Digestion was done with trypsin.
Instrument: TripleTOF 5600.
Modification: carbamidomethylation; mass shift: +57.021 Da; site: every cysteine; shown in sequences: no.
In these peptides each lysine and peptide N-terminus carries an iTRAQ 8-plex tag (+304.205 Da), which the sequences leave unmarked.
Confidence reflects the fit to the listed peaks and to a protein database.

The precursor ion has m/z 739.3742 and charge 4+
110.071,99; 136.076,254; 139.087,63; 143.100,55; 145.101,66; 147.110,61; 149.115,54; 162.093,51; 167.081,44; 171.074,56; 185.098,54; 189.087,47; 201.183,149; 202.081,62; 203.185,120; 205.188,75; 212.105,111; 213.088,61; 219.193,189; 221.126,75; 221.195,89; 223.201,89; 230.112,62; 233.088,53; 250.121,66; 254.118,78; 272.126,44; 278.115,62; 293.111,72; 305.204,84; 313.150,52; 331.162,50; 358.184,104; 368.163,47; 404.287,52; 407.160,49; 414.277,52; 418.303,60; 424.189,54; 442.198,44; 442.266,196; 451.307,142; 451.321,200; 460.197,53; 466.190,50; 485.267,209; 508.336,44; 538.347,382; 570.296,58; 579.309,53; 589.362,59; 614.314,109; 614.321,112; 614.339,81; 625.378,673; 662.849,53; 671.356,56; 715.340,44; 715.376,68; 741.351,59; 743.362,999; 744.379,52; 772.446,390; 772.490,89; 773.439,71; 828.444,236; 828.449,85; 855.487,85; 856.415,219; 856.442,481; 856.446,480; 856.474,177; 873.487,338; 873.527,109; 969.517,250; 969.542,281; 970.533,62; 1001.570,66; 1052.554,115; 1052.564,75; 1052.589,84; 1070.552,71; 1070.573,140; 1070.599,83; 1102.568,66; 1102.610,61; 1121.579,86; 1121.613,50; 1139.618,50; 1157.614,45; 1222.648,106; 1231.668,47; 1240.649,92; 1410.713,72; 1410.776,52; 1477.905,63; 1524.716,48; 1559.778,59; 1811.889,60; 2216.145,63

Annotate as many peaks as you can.
ion	m/z
y1 +K	451.321
y2 +S	538.347
y3 +S	625.378
y4 +F	772.446
y5 +T	873.487
y6 +Q	1001.570
y7 +T	1102.610
y8 +E	1231.668
b1 +H	442.266
b3 +GD	614.321
b4 +E	743.362
b5 +I	856.446
b6 +I	969.542
b6^2	485.267
b7 +T	1070.573
b8 +S	1157.614
b8^2	579.309
y5-H2O	855.487
y5-NH3	856.474
b7-H2O	1052.564
b8-H2O	1139.618
b8-H2O^2	570.296
b9-H2O	1240.649
b10-H2O^2	671.356
a1	414.277
a5	828.449
TS internal	189.087
SN internal	202.081
TQ internal	230.112
NY internal	278.115
YE internal	293.111
TQT-H2O internal	313.150
TQT internal	331.162
TSNY internal	466.190
H immonium	110.071
Y immonium	136.076

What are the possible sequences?
HGDEIITSTTSNYETQTFSSK [very strong, 99%]

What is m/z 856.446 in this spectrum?
At m/z 856.446: b5, corresponding to the first 5 residues (HGDEI), charge 1+.

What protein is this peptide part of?
MPN domain-containing protein (PRPF8, A0ABI8AJX8), residues 2085 to 2105.

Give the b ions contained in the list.
b1, b3, b4, b5, b6, b7 and b8.